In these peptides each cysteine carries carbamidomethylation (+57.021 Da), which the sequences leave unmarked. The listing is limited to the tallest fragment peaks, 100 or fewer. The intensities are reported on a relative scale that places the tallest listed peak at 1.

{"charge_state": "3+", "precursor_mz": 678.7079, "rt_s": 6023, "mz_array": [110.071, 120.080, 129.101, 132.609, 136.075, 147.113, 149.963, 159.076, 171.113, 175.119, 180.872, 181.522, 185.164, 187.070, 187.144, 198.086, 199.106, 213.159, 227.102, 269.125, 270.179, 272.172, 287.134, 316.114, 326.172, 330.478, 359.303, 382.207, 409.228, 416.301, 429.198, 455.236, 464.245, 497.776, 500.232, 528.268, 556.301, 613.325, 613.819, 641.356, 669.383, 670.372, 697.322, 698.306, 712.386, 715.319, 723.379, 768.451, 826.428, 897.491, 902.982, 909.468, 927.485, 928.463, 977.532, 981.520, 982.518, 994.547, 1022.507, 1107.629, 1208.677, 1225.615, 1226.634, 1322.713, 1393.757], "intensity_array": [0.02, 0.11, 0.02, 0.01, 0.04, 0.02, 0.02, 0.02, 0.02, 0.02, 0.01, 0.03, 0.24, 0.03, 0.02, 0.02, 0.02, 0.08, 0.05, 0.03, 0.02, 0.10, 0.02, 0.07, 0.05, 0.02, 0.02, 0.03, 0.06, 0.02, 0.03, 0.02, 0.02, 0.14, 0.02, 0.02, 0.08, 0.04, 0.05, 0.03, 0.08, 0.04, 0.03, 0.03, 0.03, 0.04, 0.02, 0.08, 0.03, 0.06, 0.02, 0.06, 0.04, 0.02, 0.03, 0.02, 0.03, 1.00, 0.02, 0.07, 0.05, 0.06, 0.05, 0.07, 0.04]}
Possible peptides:
- LVGEELANTIPEVLFHPR [0.99]
Mods: none
Molecular formula: C93H148N24O27
Mass error: +3.6 ppm
Share of listed intensity explained: 78%
Source protein: Actin like protein ALP2a (ALP2A, A0A125YYA2)
Position in protein: 423-440
Protein's organism: Toxoplasma gondii
Stretches of unproven order: L1-V2
Identified fragments:
* 994.547 = y8
* 185.164 = a2
* 497.776 = y8^2+
* 120.080 = immonium F
* 272.172 = y2
* 768.451 = y6
* 669.383 = y5
* 556.301 = y4
* 213.159 = b2
* 1107.629 = y9
* 316.114 = internal GEE
* 1322.713 = y11
* 897.491 = y7
* 409.228 = y3
* 909.468 = b9-H2O
* 227.102 = internal PE
* 1208.677 = y10
* 326.172 = internal PEV
* 1393.757 = y12
* 927.485 = b9
* 187.070 = internal GE
* 826.428 = b8
* 429.198 = internal GEEL
* 641.356 = b6
* 269.125 = internal ANT-H2O
* 712.386 = b7
* 723.379 = internal PEVLFH
* 287.134 = internal ANT
* 199.106 = internal PE-CO
* 528.268 = b5
* 270.179 = b3
* 110.071 = immonium H
* 159.076 = internal GE-CO
* 175.119 = y1

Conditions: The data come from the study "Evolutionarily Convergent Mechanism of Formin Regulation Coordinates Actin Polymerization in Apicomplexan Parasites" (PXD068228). Organism(s): Toxoplasma gondii ME49. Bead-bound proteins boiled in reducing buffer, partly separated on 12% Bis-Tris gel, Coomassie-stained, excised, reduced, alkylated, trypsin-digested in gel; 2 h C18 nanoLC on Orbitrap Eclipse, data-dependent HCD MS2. Experimental condition: strain: ME49; extract: in-gel tryptic digest. Protein cleavage by trypsin. The instrument used was Orbitrap Eclipse.